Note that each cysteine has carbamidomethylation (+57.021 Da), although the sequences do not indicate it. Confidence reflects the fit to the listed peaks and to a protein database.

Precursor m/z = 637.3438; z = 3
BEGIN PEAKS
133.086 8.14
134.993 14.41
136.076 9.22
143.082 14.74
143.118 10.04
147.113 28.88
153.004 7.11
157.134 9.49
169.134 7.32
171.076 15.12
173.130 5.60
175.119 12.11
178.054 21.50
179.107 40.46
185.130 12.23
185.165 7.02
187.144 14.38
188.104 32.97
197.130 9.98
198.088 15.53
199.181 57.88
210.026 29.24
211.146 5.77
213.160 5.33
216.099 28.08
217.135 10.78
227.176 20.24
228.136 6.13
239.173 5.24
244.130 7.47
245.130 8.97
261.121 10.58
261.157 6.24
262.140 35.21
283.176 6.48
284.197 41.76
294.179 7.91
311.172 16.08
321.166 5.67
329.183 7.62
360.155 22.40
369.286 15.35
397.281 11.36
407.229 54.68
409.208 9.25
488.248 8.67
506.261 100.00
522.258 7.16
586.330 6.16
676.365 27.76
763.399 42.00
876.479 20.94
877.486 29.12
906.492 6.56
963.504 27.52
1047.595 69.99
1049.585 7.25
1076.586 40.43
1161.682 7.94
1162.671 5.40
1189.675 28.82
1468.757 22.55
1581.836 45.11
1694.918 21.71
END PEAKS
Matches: {"NTIINFRDFIGLPFDK": "99%"}
Calculated mass: 1909.0098 Da | Matched intensity: 37% | Protein match: Ribosome-associated complex subunit SSZ1 (SSZ1, P38788) | Residues: 65-80 | Organism: Saccharomyces cerevisiae
Fragment assignments:
506.261 → y(4)
1581.836 → y(13)
284.197 → internal IGL
262.140 → y(2)
188.104 → a(2)
147.113 → y(1)
216.099 → b(2)
676.365 → y(6)
1468.757 → y(12)
360.155 → internal PFD
1694.918 → y(14)
311.172 → b(3)-H2O
198.088 → b(2)-H2O
409.208 → y(3)
488.248 → y(4)-H2O
329.183 → b(3)
244.130 → y(2)-H2O

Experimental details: The study covers Chlamydomonas reinhardtii and Saccharomyces cerevisiae. Yeast grown in full glucose medium, glass-bead lysis, GFP-Trap pull-down, on-bead trypsin digest, C18 stage tips; 30 cm C18 column, 90 min gradient, Q Exactive HF, data-dependent top15 HCD. Experimental condition: material: cell lysate; medium: full medium with 2% glucose; extract: GFP-Trap co-immunoprecipitation, on-bead tryptic digest. The peptides result from digestion with trypsin. MS instrument: Q Exactive HF. Fragment m/z values are singly charged equivalents where a charge could be assigned, and as recorded otherwise.